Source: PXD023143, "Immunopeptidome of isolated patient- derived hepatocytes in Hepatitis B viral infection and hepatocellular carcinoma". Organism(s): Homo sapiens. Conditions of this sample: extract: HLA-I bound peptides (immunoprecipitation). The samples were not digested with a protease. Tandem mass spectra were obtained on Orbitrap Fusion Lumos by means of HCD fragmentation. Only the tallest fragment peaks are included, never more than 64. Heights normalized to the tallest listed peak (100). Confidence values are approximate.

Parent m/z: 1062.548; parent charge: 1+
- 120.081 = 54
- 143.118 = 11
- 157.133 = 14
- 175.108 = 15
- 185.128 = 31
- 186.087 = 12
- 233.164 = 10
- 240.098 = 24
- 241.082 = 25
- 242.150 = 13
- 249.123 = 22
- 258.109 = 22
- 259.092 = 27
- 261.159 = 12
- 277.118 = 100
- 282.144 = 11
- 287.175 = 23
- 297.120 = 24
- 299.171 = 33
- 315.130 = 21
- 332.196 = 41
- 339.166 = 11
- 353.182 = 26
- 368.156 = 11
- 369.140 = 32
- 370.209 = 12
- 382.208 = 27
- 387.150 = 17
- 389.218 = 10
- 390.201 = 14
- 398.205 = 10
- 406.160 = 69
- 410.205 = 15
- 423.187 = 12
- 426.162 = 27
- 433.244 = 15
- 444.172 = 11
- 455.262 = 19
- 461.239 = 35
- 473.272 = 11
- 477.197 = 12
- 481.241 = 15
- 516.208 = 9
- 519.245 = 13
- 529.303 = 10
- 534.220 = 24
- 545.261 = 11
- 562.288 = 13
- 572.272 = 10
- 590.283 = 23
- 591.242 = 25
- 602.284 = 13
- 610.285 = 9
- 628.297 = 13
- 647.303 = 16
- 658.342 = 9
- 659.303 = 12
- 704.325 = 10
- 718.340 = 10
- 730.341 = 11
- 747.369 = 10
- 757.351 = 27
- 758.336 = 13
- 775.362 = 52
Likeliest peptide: ALFEEQGIGV, confident
PTMs: none | Chemical formula: C48H75N11O16 | Share of listed intensity explained: 49% | Bonds covered: 7 of 9 | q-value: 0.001 | Protein match: Phospholipid-transporting ATPase ABCA1 (ABCA1, O95477) | Species: Homo sapiens | Observed mass: 1061.541 Da | Order not shown by the fragments: A1-L2, G9-V10
What each peak is: 175.108 = y2 | 473.272 = y5 | 185.128 = b2 | 332.196 = b3 | 461.239 = b4 | 590.283 = b5 | 718.340 = b6 | 775.362 = b7 | 572.272 = b5-H2O | 757.351 = b7-H2O | 758.336 = b7-NH3 | 157.133 = a2 | 433.244 = a4 | 562.288 = a5 | 747.369 = a7 | 297.120 = int EQG-H2O | 299.171 = int QGI | 315.130 = int EQG | 369.140 = int EEQ-H2O | 387.150 = int EEQ | 390.201 = int LFE | 406.160 = int FEE | 444.172 = int EEQG | 519.245 = int LFEE | 534.220 = int FEEQ | 120.081 = imm F